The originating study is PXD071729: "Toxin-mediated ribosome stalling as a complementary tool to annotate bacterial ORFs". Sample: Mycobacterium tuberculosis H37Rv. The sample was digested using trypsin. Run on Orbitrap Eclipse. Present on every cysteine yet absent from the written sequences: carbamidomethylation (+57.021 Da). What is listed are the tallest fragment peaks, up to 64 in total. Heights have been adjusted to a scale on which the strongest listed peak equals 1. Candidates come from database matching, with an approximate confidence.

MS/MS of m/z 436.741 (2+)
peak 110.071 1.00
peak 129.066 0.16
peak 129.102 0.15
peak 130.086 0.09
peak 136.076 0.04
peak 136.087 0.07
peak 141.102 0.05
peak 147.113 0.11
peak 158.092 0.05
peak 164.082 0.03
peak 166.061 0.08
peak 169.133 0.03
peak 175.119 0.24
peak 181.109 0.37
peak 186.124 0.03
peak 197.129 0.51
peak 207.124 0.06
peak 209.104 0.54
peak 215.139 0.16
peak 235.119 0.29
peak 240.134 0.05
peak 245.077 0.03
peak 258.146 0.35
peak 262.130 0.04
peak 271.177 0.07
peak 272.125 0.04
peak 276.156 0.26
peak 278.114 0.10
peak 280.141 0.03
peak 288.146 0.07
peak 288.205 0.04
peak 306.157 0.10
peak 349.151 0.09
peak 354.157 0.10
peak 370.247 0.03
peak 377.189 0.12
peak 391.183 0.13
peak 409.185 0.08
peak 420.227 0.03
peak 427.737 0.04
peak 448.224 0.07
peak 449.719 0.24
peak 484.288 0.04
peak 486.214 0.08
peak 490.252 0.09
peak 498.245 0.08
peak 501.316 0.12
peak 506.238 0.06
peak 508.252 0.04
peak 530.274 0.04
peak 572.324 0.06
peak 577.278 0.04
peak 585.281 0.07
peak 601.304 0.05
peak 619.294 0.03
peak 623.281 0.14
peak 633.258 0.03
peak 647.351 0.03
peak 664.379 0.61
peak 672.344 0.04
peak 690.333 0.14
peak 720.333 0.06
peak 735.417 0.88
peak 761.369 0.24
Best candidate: HFVSNIR [0.45]; or HFSVNIR [0.20]; or none of these [0.35]
Peaks accounted for for the leading candidate: imm H (110.07); y6 (735.42); y1 (175.12); y2-NH3 (271.18); b5 (585.28); y1-NH3 (158.09); prec-H2O^2+ (427.74); y2 (288.21)
Probably mixed in: EIAPHAAEVDEK (3+), giving y1 (147.11); y2 (276.16); y3 (391.18); y4 (490.25); y5 (619.29); y6 (690.33); y7 (761.37)